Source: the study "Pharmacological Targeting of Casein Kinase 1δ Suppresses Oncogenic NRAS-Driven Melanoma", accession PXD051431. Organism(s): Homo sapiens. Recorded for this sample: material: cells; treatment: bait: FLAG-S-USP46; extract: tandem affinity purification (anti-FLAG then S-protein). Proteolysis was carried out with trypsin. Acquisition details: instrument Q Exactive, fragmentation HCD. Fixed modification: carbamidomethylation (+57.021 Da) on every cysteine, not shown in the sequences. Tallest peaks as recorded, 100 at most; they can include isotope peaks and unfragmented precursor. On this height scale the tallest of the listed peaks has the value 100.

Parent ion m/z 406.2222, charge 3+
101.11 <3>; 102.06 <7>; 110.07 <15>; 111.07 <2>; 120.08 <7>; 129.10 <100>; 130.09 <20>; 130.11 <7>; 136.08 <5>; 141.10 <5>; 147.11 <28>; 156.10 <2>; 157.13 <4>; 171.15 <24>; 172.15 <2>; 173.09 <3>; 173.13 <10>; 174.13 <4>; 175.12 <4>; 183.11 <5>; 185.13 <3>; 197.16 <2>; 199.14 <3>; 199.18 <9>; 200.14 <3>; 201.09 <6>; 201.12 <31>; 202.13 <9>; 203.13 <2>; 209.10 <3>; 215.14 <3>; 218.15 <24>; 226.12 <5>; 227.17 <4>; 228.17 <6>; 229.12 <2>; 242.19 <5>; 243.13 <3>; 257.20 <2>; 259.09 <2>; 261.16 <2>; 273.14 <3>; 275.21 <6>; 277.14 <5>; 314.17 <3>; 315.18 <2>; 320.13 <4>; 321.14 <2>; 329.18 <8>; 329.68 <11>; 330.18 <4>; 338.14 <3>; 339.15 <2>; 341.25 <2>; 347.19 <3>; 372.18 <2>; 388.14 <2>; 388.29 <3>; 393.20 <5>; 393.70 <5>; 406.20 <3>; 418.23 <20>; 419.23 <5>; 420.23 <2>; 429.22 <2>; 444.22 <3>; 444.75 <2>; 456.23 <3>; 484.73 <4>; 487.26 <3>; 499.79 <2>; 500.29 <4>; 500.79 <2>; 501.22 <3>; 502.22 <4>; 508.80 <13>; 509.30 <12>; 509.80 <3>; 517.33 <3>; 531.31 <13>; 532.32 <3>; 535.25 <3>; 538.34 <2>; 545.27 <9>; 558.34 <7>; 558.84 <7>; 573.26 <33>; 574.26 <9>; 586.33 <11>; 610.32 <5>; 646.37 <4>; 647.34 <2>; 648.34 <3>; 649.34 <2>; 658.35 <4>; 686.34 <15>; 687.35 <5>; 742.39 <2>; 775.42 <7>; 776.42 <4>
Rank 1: ASREEILAQ[+0.9840]AK - 99%
Modified residues: deamidation on Q9 | Chemical formula: C51H89N15O19 | Precursor error: -0.9 ppm | Matched intensity: 53% | Bond coverage: 8 of 10 | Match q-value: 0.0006 | Taxon: Homo sapiens | Neutral mass: 1215.645 Da | Order not shown by the fragments: A1-R3
Ions assigned: 101.11 = immonium K, 102.06 = immonium E, 129.10 = y1-H2O, 130.09 = y1-NH3, 130.11 = y1-H2O iso1, 147.11 = y1, 200.14 = y2-H2O, 201.12 = y2-NH3, 202.13 = y2-NH3 iso1, 203.13 = y2-NH3 iso2, 218.15 = y2, 314.17 = internal LAQ[+0.9840], 315.18 = b3, 329.18 = y3-H2O, 347.19 = y3, 372.18 = internal EEI, 418.23 = y4, 419.23 = y4 iso1, 420.23 = y4 iso2, 444.22 = b4, 502.22 = internal SREE, 531.31 = y5, 532.32 = y5 iso1, 545.27 = a5, 573.26 = b5, 574.26 = b5 iso1, 658.35 = a6, 686.34 = b6, 687.35 = b6 iso1